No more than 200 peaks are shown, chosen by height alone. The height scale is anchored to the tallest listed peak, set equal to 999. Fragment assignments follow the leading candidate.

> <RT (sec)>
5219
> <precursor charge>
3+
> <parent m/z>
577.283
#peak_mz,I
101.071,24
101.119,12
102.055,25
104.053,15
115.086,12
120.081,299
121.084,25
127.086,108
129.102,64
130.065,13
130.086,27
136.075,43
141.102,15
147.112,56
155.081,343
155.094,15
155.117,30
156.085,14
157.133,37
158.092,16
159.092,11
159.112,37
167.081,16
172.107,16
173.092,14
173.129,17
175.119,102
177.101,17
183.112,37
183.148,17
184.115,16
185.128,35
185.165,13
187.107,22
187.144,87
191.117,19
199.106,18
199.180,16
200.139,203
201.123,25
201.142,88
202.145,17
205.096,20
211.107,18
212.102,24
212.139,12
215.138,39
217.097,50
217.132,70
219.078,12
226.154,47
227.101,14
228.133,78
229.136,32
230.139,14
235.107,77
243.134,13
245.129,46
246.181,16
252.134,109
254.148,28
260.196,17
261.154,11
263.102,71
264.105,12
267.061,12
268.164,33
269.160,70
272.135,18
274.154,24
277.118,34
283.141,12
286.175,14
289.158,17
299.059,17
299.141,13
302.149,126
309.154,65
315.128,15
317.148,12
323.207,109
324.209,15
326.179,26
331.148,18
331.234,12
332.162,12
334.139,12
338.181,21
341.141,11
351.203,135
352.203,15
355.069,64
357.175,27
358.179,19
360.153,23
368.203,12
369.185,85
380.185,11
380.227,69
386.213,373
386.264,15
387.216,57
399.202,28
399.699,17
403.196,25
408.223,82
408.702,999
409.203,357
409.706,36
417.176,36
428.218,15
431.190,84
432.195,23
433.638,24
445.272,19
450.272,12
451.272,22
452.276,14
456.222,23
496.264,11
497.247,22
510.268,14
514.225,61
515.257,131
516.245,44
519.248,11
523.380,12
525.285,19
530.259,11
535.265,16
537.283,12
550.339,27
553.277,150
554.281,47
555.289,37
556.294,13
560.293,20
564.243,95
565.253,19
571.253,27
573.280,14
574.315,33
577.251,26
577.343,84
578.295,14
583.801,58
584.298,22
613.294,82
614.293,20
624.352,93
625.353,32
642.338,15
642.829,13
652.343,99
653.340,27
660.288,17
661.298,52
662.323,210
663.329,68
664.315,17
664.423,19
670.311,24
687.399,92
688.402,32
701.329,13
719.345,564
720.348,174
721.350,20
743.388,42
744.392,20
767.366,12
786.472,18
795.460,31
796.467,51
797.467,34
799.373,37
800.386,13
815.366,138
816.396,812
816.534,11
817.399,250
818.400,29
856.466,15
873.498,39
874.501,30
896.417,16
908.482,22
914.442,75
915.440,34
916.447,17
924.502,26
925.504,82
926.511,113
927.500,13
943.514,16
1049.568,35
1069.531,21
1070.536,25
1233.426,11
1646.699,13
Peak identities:
  175.119 y(1) +R
  289.158 y(2) +N
  386.213 y(3) +P
  515.257 y(4) +E
  662.323 y(5) +F
  719.345 y(6) +G
  816.396 y(7) +P
  408.702 y(7)^2
  1069.531 y(10) +PGV
  583.801 y(11)^2 +P
  263.102 b(2) +FD
  360.153 b(3) +P
  564.243 b(5) +FG
  661.298 b(6) +P
  815.366 b(8) +PG
  914.442 b(9) +V
  158.092 y(1)-NH3
  272.135 y(2)-NH3
  368.203 y(3)-H2O
  369.185 y(3)-NH3
  497.247 y(4)-H2O
  701.329 y(6)-H2O
  799.373 y(7)-NH3
  399.699 y(7)-H2O^2
  896.417 b(9)-H2O
  235.107 a(2)
  332.162 a(3)
  127.086 int GP-CO
  155.081 int GP
  177.101 int FG-CO
  199.106 int EP-CO
  205.096 int FG
  212.102 int PN
  217.132 int PF-CO
  227.101 int EP
  245.129 int PF
  252.134 int GPP
  254.148 int PGV
  277.118 int FE
  302.149 int PFG
  309.154 int GPPG
  334.139 int GFE
  351.203 int PPGV
  399.202 int PFGP
  408.223 int PGVPG
  417.176 int DPFG
  431.190 int PGFE
  553.277 int PFGPPG
  555.289 int PGVPGF
  102.055 E immonium
  120.081 F immonium
  121.084 F immonium M+1
  156.085 int GP M+1
  264.105 b(2) M+1
  352.203 int PPGV M+1
  387.216 y(3) M+1
  409.203 y(7)^2 M+1
  409.706 y(7)^2 M+2
  432.195 int PGFE M+1
  554.281 int PFGPPG M+1
  556.294 int PGVPGF M+1
  584.298 y(11)^2 M+1
  663.329 y(5) M+1
  720.348 y(6) M+1
  721.350 y(6) M+2
  817.399 y(7) M+1
  818.400 y(7) M+2
  915.440 b(9) M+1
  916.447 b(9) M+2
  1070.536 y(10) M+1
Peptide matches:
  FDPFGPPGVPGFEPNR: 0.99
Mods: none
Chemical formula: C82H112N20O22
Calculated mass: 1728.8260 Da
Share of listed intensity explained: 65%
Cleavages seen: 12 of 15
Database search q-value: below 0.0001
From protein: Uncharacterized protein (AXG93_4193s1450, A0A176W3Z4)
Residues: 269-284
Organism: Marchantia polymorpha
Observed mass: 1728.827 Da
Order taken from the database: F1-D2, F4-G5, P7-G8

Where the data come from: organism=Marchantia polymorpha. Sample details: run type: fraction series; material: thallus with rhizoids; pooled conditions: Tak-1, Tak-2, Mpfer-1, Mpmri-1; extract: strong cation exchange fractionation; fraction: SCX fraction 8. The digesting enzyme was trypsin. Setup: Q Exactive Plus, HCD.